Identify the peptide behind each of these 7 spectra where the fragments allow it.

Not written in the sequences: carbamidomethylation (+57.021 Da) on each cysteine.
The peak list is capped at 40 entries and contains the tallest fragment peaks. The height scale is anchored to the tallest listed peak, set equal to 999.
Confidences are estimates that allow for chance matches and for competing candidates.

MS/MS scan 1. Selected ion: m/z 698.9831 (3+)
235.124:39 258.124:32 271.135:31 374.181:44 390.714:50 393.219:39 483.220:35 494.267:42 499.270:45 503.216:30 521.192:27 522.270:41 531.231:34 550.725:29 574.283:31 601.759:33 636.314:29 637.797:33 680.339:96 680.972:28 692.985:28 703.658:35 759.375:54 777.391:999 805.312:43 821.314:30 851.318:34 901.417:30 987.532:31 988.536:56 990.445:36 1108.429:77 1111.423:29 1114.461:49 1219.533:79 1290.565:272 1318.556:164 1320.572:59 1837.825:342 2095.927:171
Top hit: AWGSECEKCPLPGTEAFR
Reliability: good
Next best: -
Precursor error: -1.2 ppm
Precursor neutral mass: 2093.927 Da
Interpreted peaks: 258.124 is b2, 494.267 is y9²⁺, 499.270 is internal KCPL, 522.270 is y4, 574.283 is y10²⁺, 680.339 is y6, 692.985 is p-H2O³⁺, 759.375 is y7-H2O, 777.391 is y7, 987.532 is y9, 1108.429 is b9, 1290.565 is a11, 1318.556 is b11, 1837.825 is y16

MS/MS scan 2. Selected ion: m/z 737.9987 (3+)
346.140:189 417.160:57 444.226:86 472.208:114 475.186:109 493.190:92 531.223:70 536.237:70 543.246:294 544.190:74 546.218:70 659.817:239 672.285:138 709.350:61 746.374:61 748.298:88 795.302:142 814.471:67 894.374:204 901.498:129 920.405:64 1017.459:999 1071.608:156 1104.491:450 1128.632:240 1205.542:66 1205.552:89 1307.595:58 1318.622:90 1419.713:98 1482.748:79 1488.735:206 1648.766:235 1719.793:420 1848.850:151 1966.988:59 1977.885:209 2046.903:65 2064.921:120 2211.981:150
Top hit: FSEEACAVLTSPTFEACHR
Reliability: firm
Next best: -
Precursor error: +0.8 ppm
Precursor neutral mass: 2210.974 Da
Interpreted peaks: 346.140 is b3-H2O, 417.160 is internal SEEA, 444.226 is internal CAVL, 472.208 is y3, 475.186 is b4-H2O, 493.190 is b4, 543.246 is y4, 546.218 is b5-H2O, 659.817 is y11²⁺, 672.285 is y5, 709.350 is y12²⁺, 795.302 is b7, 894.374 is b8, 920.405 is y7, 1017.459 is y8, 1104.491 is y9, 1205.542 is y10, 1318.622 is y11, 1488.735 is y13, 1648.766 is y14, 1719.793 is y15, 1848.850 is y16, 1977.885 is y17, 2046.903 is y18-H2O, 2064.921 is y18, 2211.981 is p

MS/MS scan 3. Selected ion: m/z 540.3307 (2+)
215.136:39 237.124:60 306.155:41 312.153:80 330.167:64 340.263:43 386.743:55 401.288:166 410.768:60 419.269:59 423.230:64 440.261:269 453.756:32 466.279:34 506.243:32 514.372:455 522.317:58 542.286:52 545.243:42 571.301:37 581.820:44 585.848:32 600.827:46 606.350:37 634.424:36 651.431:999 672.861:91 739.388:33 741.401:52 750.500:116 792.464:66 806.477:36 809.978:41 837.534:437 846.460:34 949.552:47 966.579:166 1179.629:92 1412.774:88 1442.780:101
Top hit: LESVHIILR
Reliability: firm
Next best: -
Precursor error: -2.8 ppm
Precursor neutral mass: 1078.647 Da
Interpreted peaks: 312.153 is b3-H2O, 330.167 is b3, 340.263 is internal IIL, 401.288 is y3, 419.269 is y7²⁺, 514.372 is y4, 651.431 is y5, 750.500 is y6, 792.464 is b7, 837.534 is y7, 949.552 is y8-NH3, 966.579 is y8

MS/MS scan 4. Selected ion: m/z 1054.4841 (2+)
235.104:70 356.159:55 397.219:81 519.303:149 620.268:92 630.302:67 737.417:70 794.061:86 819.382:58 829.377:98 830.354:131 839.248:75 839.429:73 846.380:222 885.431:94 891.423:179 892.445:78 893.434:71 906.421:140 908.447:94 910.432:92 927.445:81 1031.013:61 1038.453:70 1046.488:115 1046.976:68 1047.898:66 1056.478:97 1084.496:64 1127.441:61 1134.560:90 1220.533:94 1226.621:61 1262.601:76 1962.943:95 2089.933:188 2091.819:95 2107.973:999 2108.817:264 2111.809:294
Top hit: STGQLNMNPGTTSGNTATAER
Reliability: tentative
Next best: -
Precursor neutral mass: 2106.954 Da
Interpreted peaks: 356.159 is b4-H2O, 819.382 is y8, 846.380 is b8, 906.421 is y9, 1262.601 is y13, 2107.973 is p

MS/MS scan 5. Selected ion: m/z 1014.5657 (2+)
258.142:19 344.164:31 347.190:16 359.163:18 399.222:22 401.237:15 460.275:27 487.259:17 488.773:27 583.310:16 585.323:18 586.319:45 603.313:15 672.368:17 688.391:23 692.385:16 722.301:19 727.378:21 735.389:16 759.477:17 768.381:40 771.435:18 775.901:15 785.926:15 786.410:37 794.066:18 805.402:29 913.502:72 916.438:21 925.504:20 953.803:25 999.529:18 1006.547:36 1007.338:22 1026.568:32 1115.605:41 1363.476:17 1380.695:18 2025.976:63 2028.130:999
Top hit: KLELSDNIISGGLEVLAEK
Reliability: good
Next best: -
Precursor error: +0.9 ppm
Precursor neutral mass: 2027.117 Da
Interpreted peaks: 258.142 is y2-H2O, 347.190 is y3, 460.275 is y4, 688.391 is y6, 735.389 is b14²⁺, 913.502 is b8, 1026.568 is b9, 1115.605 is y11

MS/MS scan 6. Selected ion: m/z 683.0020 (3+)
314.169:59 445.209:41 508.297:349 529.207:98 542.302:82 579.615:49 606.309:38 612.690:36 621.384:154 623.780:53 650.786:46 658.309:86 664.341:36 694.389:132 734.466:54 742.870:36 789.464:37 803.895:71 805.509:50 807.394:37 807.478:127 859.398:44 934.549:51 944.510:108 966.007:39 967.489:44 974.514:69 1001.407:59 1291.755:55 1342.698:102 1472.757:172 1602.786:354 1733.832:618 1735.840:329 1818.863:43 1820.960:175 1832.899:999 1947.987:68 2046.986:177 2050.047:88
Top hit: DVVMMENFHHIFATLSR
Reliability: good
Next best: -
Precursor error: +1.3 ppm
Precursor neutral mass: 2045.984 Da
Interpreted peaks: 314.169 is b3, 445.209 is b4, 606.309 is y10-NH3²⁺, 694.389 is y6, 789.464 is y7-H2O, 807.478 is y7, 1342.698 is y11, 1602.786 is y13, 1733.832 is y14, 1832.899 is y15, 2046.986 is p

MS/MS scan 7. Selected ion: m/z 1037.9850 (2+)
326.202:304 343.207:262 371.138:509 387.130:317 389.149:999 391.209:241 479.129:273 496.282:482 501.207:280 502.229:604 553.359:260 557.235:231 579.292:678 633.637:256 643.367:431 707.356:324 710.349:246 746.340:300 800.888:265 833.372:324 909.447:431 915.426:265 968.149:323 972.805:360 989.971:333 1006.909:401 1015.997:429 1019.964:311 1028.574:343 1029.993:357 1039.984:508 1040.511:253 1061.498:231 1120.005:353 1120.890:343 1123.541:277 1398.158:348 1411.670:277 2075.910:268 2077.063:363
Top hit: EQMIYWTDVTTQGSM[Oxidation]IR
Reliability: good
Next best: -
Precursor error: +2.6 ppm
Precursor neutral mass: 2073.955 Da
Interpreted peaks: 371.138 is b3-H2O, 389.149 is b3, 502.229 is b4, 579.292 is y5, 707.356 is y6, 833.372 is b6-H2O, 909.447 is y8, 1123.541 is y10

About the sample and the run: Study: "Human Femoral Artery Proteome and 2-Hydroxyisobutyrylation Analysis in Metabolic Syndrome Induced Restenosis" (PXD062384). Sampled organism(s): Homo sapiens. Proteolytic enzyme: trypsin. MS instrument: timsTOF Pro. Fragment m/z values are singly charged equivalents where a charge could be assigned, and as recorded otherwise.